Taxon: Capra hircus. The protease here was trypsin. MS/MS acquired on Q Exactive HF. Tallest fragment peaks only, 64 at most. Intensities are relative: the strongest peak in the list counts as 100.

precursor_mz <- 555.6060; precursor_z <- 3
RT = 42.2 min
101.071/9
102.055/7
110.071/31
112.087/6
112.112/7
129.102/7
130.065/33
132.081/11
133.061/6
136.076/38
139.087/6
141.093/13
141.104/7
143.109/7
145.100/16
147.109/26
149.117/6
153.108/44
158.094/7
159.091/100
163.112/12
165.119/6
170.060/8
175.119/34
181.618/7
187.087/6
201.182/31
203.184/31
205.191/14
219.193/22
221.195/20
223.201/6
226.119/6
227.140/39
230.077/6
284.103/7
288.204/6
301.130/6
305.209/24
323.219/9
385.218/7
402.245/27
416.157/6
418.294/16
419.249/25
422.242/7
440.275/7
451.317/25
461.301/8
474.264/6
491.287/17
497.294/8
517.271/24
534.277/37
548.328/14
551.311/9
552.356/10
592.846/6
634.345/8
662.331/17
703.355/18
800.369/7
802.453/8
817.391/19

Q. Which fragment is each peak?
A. {"101.071": "imm. Q", "112.087": "imm. R-NH3", "158.094": "y1-NH3+", "159.091": "imm. W", "175.119": "y1+", "288.204": "y2+", "305.209": "tag ion", "385.218": "y3-NH3+", "402.245": "y3+", "416.157": "int(NWD)", "419.249": "b1+", "517.271": "y4+", "534.277": "b2+", "634.345": "a3+", "662.331": "b3+", "703.355": "y5+", "800.369": "y6-NH3+", "817.391": "y6+"}

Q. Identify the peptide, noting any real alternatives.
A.
1. [+304.2054]-NDQWNWDNIR (confident, 99%)

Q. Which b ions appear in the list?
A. b1, b2 and b3.